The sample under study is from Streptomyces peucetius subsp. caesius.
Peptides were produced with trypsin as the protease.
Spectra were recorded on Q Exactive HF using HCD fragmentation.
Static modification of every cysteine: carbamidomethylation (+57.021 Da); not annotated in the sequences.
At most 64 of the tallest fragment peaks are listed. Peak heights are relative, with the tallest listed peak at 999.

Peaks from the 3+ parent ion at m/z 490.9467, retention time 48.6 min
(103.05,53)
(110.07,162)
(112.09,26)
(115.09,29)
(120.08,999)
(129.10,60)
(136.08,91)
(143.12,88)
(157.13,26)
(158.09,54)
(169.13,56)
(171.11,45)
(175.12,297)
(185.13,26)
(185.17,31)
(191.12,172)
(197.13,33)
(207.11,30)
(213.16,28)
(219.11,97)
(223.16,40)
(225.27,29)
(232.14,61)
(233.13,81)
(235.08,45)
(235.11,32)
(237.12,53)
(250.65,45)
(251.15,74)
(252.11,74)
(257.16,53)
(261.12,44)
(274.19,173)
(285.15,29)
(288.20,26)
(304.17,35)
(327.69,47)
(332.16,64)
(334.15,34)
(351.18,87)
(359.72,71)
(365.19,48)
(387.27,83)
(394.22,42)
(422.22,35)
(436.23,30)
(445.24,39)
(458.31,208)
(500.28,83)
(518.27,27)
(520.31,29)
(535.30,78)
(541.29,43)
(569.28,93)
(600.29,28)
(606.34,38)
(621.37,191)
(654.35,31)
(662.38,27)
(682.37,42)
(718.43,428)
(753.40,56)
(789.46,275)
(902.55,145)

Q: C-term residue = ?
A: Arginine, written R.

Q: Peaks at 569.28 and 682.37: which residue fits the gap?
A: Subtraction gives 113.09, which matches the residue mass of leucine or isoleucine (L/I) (113.08).

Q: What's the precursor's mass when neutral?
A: 1469.818 Da, calculated as (m/z − 1.00728) × 3.

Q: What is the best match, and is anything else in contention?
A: FAVNHLAPYALVR
Probability: 99%
Not ruled out: -

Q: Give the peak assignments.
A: imm(F) = 120.08, y6 = 718.43, y1 = 175.12, y7 = 789.46, y4 = 458.31, y5 = 621.37, y2 = 274.19, a2 = 191.12, imm(H) = 110.07, y8 = 902.55, b2 = 219.11, b5 = 569.28, imm(Y) = 136.08, internal AV-CO = 143.12, internal VNH = 351.18, y3 = 387.27, internal PY-CO = 233.13, internal HL = 251.15, internal NH = 252.11, y6++ = 359.72, internal APY = 332.16, b7 = 753.40, y1-NH3 = 158.09, y2-NH3 = 257.16, internal NHL = 365.19, internal AV = 171.11, internal PY = 261.12, a5 = 541.29, b6 = 682.37, internal HL-CO = 223.16, internal LAPY = 445.24, internal AVNH = 422.22, internal YA = 235.11, internal LV-CO = 185.17, internal NHLA = 436.23, internal YA-CO = 207.11, b5++ = 285.15, y9++ = 520.31, internal LV = 213.16, y12++ = 662.38, imm(R-NH3) = 112.09, internal LA = 185.13, internal LA-CO = 157.13

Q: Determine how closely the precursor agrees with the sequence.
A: The theoretical value, m/z 490.9454, yields a relative error of +2.7 ppm.

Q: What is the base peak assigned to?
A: At m/z 120.08 the ion is imm(F), which denotes the immonium ion of phenylalanine.